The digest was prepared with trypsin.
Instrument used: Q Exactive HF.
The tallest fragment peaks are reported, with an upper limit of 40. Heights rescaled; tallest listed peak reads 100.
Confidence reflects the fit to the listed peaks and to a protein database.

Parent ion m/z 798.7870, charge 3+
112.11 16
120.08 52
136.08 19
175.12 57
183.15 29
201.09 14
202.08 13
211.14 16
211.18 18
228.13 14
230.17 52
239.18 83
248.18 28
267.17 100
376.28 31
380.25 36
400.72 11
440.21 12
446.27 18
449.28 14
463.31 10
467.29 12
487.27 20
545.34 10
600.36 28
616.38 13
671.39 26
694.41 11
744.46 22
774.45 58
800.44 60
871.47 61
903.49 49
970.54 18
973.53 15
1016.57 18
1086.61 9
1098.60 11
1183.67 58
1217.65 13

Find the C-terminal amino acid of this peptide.
Residue: arginine (R).

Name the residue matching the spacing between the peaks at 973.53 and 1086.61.
The spacing comes out at 113.08. That corresponds to leucine or isoleucine (L/I), residue mass 113.08.

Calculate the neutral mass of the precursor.
Evaluating 3 × (m/z − 1.00728) gives 2393.339 Da.

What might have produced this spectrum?
(tmt)-QEIAEAVQLPLNDLETILR (99%)

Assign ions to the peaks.
871.47 b6, 800.44 b5, 1183.67 y10, 175.12 y1, 230.17 tag ion, 600.36 b3, 671.39 b4, 744.46 y6, 487.27 b2, 970.54 b7, 973.53 y8, 440.21 internal PLND, 1098.60 b8, 1086.61 y9

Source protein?
RNA polymerase sigma factor (Synpcc7942_1557, Q31MY2), residues 181 to 199; it is shared, with other genes numbering 1.

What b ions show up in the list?
b2, b3, b4, b5, b6, b7 and b8.